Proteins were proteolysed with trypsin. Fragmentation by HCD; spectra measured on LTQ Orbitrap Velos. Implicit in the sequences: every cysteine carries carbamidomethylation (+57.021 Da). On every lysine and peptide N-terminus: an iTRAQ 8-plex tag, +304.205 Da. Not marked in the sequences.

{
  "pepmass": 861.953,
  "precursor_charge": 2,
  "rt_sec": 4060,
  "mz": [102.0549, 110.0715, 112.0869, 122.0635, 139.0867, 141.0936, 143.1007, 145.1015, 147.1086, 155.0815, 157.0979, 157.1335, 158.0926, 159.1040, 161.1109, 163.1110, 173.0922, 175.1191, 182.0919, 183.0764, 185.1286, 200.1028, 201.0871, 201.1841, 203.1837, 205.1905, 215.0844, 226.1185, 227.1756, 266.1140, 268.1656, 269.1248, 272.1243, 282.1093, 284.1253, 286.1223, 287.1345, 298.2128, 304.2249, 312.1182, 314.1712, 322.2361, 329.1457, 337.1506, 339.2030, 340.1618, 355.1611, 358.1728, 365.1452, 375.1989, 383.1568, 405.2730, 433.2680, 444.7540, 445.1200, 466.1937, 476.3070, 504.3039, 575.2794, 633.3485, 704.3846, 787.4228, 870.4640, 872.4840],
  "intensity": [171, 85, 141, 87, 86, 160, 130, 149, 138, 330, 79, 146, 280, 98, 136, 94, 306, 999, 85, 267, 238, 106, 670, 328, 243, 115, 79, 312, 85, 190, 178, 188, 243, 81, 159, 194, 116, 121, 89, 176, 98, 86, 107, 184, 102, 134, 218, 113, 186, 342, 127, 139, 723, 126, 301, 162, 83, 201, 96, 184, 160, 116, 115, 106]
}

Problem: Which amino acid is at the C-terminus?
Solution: Arginine, symbol R.

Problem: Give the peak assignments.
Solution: 175.1191 = y1; 375.1989 = y3; 575.2794 = y5; 872.4840 = y8; 433.2680 = b1; 504.3039 = b2; 633.3485 = b3; 704.3846 = b4; 158.0926 = y1-NH3; 287.1345 = y2-NH3; 358.1728 = y3-NH3; 787.4228 = b5-CH4SO; 405.2730 = a1; 476.3070 = a2; 272.1243 = internal AEA; 298.2128 = internal ALL; 314.1712 = internal LAE; 102.0549 = immonium E; 112.0869 = immonium R-NH3

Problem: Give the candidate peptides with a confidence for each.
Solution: {"QAEAM(+15.99)ALLAEAER": 0.99}

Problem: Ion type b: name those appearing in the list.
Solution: b1, b2, b3 and b4.

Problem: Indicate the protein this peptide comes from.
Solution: Alpha-soluble NSF attachment protein (Napa, P54921, Rattus norvegicus), residues 7 to 19.

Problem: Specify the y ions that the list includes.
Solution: y1, y3, y5 and y8.